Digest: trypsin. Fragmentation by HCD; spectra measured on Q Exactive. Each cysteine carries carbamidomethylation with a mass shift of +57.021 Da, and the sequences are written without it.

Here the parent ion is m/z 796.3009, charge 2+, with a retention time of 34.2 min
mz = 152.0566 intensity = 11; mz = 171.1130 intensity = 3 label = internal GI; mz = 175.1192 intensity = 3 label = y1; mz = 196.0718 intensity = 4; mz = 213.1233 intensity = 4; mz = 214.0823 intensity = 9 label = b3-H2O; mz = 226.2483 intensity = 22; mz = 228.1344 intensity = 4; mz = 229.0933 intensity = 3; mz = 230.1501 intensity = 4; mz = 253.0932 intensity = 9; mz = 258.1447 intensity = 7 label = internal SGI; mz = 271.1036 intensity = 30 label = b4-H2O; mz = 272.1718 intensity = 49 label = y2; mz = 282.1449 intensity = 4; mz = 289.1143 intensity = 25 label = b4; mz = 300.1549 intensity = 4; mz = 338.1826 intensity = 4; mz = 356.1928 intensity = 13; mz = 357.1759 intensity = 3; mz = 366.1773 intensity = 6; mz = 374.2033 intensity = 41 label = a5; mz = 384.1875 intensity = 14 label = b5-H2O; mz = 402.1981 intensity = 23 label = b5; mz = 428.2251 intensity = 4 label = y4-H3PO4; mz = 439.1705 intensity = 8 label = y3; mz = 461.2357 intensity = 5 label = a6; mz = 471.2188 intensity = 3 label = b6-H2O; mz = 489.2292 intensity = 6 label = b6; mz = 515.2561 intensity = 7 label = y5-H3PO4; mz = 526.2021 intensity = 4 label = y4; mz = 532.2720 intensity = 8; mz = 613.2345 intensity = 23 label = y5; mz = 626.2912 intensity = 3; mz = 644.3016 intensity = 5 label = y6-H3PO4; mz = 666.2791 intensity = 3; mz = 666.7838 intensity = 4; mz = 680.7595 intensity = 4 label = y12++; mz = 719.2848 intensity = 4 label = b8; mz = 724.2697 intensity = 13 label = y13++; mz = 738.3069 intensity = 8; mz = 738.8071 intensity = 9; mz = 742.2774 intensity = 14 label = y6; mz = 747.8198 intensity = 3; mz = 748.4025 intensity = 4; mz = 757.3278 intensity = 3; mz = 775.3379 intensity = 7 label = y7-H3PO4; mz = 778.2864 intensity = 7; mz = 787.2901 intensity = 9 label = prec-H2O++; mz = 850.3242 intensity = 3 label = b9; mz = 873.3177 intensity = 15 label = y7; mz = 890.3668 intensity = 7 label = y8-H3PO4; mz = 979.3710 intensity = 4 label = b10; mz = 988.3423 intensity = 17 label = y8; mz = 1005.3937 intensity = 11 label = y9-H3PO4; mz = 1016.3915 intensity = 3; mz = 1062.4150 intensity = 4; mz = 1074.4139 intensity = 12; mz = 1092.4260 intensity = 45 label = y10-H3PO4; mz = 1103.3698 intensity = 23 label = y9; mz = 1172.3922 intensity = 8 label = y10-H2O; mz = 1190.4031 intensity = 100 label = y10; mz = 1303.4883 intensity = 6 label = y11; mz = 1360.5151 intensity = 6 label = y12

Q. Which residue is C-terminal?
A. Arginine (R).

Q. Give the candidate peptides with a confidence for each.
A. GSSGISDDMESSS[Phospho]PR
ID confidence: firm, 98%

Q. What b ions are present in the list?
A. b4, b5, b6, b8, b9 and b10.

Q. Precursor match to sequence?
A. Theory gives m/z 796.3007; the error is then +0.2 ppm.

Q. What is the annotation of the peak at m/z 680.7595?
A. Peak m/z 680.7595 -> y12++: the last 12 residues (GISDDMESSSPR), charge 2+.

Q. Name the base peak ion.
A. The identity of the m/z 1190.4031 peak is y10: the last 10 residues (SDDMESSSPR), charge 1+.